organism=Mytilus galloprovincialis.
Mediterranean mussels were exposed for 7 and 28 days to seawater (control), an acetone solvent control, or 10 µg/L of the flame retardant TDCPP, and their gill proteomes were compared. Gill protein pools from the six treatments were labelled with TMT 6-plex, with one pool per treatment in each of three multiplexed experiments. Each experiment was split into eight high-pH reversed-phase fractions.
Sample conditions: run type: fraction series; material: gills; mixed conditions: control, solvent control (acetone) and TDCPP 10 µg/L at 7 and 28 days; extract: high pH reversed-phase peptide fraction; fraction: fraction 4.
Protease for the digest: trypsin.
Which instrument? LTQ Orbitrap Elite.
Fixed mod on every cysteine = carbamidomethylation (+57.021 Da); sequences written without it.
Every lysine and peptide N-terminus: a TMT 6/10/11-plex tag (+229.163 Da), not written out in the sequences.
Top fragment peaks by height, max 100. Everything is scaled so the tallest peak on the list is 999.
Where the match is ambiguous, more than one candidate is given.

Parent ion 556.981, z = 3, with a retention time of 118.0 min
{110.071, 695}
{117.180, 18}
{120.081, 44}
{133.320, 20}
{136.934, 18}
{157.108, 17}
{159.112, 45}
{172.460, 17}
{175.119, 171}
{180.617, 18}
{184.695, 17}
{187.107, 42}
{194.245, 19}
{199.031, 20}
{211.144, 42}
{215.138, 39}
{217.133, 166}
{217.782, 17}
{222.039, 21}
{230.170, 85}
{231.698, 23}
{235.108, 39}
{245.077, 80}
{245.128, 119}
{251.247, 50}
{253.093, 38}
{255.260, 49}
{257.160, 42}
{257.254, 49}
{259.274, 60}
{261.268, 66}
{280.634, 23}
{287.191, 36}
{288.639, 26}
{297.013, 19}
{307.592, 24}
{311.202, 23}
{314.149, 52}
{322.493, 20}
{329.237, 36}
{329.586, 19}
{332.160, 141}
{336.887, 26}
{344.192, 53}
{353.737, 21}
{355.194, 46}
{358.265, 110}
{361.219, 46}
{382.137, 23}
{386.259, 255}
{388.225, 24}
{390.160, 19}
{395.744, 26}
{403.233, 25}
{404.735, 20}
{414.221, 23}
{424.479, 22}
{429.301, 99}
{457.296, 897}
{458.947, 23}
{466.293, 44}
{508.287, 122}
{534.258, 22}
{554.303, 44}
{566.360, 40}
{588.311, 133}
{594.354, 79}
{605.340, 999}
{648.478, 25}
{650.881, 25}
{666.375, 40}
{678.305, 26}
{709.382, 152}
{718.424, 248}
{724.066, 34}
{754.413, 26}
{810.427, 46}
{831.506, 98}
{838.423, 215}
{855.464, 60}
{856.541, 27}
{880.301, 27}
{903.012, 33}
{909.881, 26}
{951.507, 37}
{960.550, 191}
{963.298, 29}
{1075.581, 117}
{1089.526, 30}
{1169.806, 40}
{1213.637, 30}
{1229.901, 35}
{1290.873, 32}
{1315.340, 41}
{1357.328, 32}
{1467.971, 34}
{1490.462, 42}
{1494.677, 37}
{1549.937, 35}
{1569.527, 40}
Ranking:
#1 GVAHDEIIPFSVR (almost certain)
PTMs: only the fixed ones | Share of listed intensity explained: 76% | Cleavages seen: 11 of 12 | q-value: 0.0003 | Protein match: DNA endonuclease RBBP8 (MGAL_10B029839, A0A8B6EYW9) | Protein positions: 150-162 | Species: Mytilus galloprovincialis
Interpreted peaks: 110.071 -> H immonium; 120.081 -> F immonium; 157.108 -> y1-H2O; 159.112 -> internal SV-CO; 175.119 -> y1; 187.107 -> internal SV; 211.144 -> internal IP; 217.133 -> internal PF-CO; 230.170 -> whole tag; 235.108 -> internal FS; 245.077 -> internal DE; 245.128 -> internal PF; 253.093 -> internal HD; 257.160 -> y2-NH3; 287.191 -> b1; 314.149 -> internal PFS-H2O; 332.160 -> internal PFS; 344.192 -> y3-NH3; 355.194 -> b5^2+; 358.265 -> a2; 361.219 -> y3; 382.137 -> internal HDE; 386.259 -> b2; 429.301 -> a3; 457.296 -> b3; 508.287 -> y4; 566.360 -> a4; 588.311 -> y5-NH3; 594.354 -> b4; 605.340 -> y5; 709.382 -> b5; 718.424 -> y6; 810.427 -> a6; 831.506 -> y7; 838.423 -> b6; 951.507 -> b7; 960.550 -> y8; 1075.581 -> y9